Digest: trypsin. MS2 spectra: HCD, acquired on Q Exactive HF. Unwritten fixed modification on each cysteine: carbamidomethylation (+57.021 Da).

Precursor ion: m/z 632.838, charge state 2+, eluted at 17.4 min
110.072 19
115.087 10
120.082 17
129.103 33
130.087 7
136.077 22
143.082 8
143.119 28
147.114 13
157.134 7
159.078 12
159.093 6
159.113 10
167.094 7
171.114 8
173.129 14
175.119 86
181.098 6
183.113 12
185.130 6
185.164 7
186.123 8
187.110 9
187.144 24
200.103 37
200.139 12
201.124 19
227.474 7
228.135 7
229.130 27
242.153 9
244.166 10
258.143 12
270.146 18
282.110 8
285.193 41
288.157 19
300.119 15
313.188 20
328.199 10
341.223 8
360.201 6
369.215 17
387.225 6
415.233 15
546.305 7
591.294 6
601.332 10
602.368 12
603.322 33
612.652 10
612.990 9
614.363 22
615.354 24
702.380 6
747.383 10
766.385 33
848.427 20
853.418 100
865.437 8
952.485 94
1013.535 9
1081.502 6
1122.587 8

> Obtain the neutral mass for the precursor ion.
Applying (m/z − 1.00728) × 2 yields 1263.661 Da.

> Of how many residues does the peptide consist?
14 residues.

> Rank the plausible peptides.
AAGIVSYGSVGGAR
Assignment confidence: high, 99%

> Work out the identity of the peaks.
| m/z | ion |
|---|---|
| 115.087 | a2 |
| 136.077 | immonium Y |
| 143.082 | b2 |
| 143.119 | int. GI-CO |
| 159.113 | int. VS-CO |
| 171.114 | int. GI |
| 175.119 | y1 |
| 187.110 | int. VS |
| 200.103 | b3 |
| 229.130 | y2-NH3 |
| 285.193 | a4 |
| 313.188 | b4 |
| 360.201 | y4 |
| 546.305 | y6 |
| 603.322 | y7 |
| 766.385 | y8 |
| 853.418 | y9 |
| 952.485 | y10 |
| 1122.587 | y12 |